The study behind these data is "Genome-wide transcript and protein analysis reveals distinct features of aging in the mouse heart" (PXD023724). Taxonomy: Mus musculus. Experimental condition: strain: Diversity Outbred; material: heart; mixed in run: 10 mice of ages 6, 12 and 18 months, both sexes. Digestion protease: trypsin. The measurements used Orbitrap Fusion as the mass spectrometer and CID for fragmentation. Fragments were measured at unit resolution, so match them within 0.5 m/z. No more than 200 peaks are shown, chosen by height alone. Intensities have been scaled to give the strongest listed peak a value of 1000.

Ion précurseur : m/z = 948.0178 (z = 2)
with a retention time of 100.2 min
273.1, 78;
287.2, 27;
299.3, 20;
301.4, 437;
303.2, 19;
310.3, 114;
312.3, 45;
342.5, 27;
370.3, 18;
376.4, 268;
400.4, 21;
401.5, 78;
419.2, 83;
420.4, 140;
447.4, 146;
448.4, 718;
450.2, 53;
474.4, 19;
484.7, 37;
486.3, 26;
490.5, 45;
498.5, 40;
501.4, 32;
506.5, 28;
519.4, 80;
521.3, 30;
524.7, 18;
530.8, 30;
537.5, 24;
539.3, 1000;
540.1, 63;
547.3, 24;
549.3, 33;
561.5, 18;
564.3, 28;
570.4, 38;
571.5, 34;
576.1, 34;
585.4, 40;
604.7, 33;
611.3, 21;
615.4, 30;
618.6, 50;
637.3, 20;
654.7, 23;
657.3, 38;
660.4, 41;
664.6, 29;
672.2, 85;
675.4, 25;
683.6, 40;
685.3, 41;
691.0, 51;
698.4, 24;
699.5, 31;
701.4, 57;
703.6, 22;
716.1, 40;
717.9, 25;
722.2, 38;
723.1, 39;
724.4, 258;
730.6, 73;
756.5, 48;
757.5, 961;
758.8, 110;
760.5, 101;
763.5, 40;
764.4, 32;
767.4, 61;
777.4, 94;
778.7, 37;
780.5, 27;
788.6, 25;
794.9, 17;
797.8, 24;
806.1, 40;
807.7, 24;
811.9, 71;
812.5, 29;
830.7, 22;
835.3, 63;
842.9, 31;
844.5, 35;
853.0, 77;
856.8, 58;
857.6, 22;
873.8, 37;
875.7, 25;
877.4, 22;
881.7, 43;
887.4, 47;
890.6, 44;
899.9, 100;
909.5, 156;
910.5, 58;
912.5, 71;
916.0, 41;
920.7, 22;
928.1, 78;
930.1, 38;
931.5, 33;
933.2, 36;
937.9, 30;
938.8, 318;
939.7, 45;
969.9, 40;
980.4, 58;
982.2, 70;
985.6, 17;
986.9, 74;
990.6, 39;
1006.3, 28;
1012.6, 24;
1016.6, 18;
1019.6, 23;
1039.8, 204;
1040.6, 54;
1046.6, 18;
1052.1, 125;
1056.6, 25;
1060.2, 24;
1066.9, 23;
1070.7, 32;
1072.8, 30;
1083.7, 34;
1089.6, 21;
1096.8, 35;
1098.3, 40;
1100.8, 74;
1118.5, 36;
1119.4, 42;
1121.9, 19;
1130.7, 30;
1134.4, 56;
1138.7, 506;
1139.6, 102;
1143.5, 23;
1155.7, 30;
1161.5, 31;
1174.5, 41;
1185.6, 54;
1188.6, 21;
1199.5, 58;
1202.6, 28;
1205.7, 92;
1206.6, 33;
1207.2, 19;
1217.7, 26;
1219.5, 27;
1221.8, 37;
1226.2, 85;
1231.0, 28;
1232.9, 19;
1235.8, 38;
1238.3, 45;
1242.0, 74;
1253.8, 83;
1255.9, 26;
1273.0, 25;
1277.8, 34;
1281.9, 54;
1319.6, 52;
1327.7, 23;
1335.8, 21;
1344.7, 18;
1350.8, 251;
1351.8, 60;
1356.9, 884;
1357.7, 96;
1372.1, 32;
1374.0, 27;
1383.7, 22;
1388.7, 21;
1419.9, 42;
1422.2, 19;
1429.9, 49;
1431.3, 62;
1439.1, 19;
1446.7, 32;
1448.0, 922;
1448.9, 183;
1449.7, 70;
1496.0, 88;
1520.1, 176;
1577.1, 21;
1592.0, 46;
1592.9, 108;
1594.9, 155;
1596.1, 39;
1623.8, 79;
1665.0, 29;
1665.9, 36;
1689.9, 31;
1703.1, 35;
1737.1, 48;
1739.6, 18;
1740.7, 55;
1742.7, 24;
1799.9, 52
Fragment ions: y1+ (376.4); y2+ (539.3); y3+ (654.7); y5+ (881.7); y6+ (938.8); y7+ (1039.8); y8+ (1138.7); y9+ (1253.8); y10+ (1350.8); y11+ (1448.0); y11++ (724.4); y12+ (1594.9); b1+ (301.4); b2+ (448.4); b5+ (757.5); b6+ (856.8); b11+ (1356.9); b12+ (1520.1); y6-H2O+ (920.7); y9-H2O+ (1235.8); y11-H2O+ (1429.9); a2+ (420.4); b6+ M+1 (857.6); y7+ M+1 (1040.6); y8+ M+1 (1139.6); y10+ M+1 (1351.8); b11+ M+1 (1357.7); y11+ M+1 (1448.9); y12+ M+1 (1596.1)
Proposed peptide: (tmt)-AFPPDVTGNLDYK(tmt)
ID confidence: 0.99
Next best: none
Mods: a TMT 6/10/11-plex tag on the N-terminus and a TMT 6/10/11-plex tag on K13; Bonds covered: 11 of 12; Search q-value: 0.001; Protein: Myosin regulatory light chain 2, ventricular/cardiac muscle isoform (Myl2, P51667); Residues: 141-153; Species: Mus musculus; Order taken from the database: N9-L10